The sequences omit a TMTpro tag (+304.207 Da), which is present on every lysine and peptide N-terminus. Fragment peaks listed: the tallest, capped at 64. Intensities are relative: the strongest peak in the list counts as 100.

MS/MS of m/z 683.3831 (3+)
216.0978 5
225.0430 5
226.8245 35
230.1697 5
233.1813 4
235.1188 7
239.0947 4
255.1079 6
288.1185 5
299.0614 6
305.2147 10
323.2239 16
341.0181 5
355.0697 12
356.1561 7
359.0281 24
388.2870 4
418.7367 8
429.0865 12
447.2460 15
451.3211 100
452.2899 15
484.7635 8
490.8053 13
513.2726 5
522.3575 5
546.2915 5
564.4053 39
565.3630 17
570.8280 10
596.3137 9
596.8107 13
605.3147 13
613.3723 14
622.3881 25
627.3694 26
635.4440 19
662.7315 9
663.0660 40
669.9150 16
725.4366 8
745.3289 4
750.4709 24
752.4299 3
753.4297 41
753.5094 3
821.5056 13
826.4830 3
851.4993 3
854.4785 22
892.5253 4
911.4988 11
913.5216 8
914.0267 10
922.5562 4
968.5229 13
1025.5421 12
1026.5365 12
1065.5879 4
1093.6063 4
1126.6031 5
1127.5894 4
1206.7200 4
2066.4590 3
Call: FIGMTGGGTTADAIK
P(correct): 99%
Mods: only the fixed ones; Calculated mass: 2047.1269 Da; Mass error: +0.3 ppm; Explained intensity: 47%; Backbone bonds with an ion: 13 of 14; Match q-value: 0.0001; From protein: Protease (Bd3087, Q6MIR3); Residues: 264-278; Residues the ladder does not order: F1-I2
Ion assignments:
y_1 451.32
b_4 753.43
y_2 564.41
b_3 622.39
y_4 750.47
b_5 854.48
y_3 635.44
b_2 565.36
y_5 821.51
b_7 968.52
b_8 13C 1026.54
b_8 1025.54
b_6 911.50
cleaved tag 305.21
a_4 725.44
int. TGG 216.10
int. TAD 288.12
y_6 922.56
a_5 826.48

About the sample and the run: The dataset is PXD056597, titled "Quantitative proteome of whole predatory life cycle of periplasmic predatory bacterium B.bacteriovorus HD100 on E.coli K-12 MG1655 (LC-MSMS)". The sample was sourced from Bdellovibrio bacteriovorus HD100. The protein sample was treated with trypsin for digestion. Instrument used: Orbitrap Fusion Lumos.